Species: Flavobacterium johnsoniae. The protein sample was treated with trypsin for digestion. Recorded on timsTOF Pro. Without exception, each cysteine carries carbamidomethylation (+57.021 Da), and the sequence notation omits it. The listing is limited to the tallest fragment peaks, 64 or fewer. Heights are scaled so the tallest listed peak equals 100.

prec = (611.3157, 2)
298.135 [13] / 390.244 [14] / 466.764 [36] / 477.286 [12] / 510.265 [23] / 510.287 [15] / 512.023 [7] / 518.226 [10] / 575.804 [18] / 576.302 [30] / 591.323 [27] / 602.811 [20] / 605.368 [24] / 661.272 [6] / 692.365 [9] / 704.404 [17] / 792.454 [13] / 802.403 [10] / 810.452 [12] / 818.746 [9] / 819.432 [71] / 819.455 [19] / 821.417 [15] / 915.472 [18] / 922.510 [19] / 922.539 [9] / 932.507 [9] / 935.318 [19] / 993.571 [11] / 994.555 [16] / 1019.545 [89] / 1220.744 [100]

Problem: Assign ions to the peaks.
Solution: y3 (390.24), y4 (477.29), y5 (591.32), y6 (704.40), y7 (819.43), y8 (932.51), y8^2 (466.76), y9 (1019.55), y9^2 (510.29), y10^2 (575.80), b5 (518.23), y7-NH3 (802.40), y8-NH3 (915.47), p-NH3^2 (602.81)

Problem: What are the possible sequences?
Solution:
#1 AMSIDINSSKR: 0.99

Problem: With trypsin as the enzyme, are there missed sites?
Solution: The enzyme failed to cut after K10, giving a count of 1.

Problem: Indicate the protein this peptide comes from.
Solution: Protein involved in gliding motility SprA (SAMN05444388_101261, A0A1M5G5I4), residues 1437 to 1447.

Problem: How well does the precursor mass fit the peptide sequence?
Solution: With a calculated m/z of 611.3164, the error comes to -1.2 ppm.

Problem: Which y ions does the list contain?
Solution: y3, y4, y5, y6, y7, y8, y9 and y10.